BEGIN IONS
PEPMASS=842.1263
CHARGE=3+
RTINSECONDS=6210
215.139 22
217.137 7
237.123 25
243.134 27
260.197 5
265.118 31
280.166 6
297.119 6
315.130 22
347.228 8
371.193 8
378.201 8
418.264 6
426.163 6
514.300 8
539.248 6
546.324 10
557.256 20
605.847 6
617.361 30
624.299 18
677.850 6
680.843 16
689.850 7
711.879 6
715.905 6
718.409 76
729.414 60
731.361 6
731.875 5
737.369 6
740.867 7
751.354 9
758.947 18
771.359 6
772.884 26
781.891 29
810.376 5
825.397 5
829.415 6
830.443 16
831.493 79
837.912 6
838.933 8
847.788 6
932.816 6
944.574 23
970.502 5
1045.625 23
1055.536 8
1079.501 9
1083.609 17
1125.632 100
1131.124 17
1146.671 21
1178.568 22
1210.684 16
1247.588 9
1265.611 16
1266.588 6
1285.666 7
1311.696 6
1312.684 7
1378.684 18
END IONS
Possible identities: {"TYITEERADVSLTTLLTAQASLK": "99%"}
PTMs: none | Elemental formula: C110H186N28O39 | Theoretical neutral mass: 2523.3432 Da | Share of listed intensity explained: 50% | Cleavages seen: 15 of 22 | Species: Homo sapiens | Observed mass: 2523.357 Da
Peak identities: 215.139: int(IT), 237.123: a2, 260.197: y2, 265.118: b2, 347.228: y3, 378.201: b3, 418.264: y4, 546.324: y5, 617.361: y6, 624.299: b11-H2O++, 680.843: b12-H2O++, 689.850: b12++, 718.409: y7, 731.361: b13-H2O++, 781.891: b14-H2O++, 831.493: y8, 944.574: y9, 1045.625: y10, 1079.501: b9, 1146.671: y11, 1178.568: b10, 1247.588: b11-H2O, 1265.611: b11, 1378.684: b12

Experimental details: This sample is of Homo sapiens origin. Conditions of this sample: strain: U2OS; treatment: hydroxyurea; time: 2 h; extract: His10-SUMO-2 conjugate purification (denaturing). Peptides were generated by digestion with trypsin. How were the ions fragmented? By HCD.